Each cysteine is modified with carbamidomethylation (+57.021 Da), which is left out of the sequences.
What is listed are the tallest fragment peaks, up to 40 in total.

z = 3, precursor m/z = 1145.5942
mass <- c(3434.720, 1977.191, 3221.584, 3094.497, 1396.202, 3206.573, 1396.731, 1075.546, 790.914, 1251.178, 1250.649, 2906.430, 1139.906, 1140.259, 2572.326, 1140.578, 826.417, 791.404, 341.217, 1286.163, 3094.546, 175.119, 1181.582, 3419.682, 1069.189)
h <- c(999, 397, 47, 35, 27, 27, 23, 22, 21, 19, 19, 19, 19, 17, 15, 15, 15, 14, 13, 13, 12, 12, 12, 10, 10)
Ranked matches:
  LVQSTDGYAGHVIIETVAPNSPAAIADLQRGDR: good, 90%
Modifications: none
Formula: C148H240N44O50
Monoisotopic mass: 3433.7590 Da
Mass error: +0.5 ppm
Cleavages seen: 8 of 32
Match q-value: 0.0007
Protein: PDZ domain-containing protein 8 (PDZD8, Q8NEN9)
Residues: 383-415
Species: Homo sapiens
Neutral mass: 3433.761 Da
Assignments: 175.119: y1, 341.217: b3, 790.914: y15(2+), 826.417: y16(2+), 1139.906: p-NH3(3+), 1250.649: y24(2+), 1286.163: y25(2+), 1396.202: y27(2+), 2906.430: y28, 3094.546: y30, 3434.720: p

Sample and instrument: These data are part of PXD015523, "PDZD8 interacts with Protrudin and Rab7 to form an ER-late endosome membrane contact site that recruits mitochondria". Organism of origin: Homo sapiens. Conditions of this sample: strain: HCT116; material: cells; treatment: DSP crosslinking; extract: immunoprecipitation, on-bead tryptic digest. The peptides come from proteins digested with trypsin. The instrument was Q Exactive Plus. Fragment m/z values are singly charged equivalents where a charge could be assigned, and as recorded otherwise.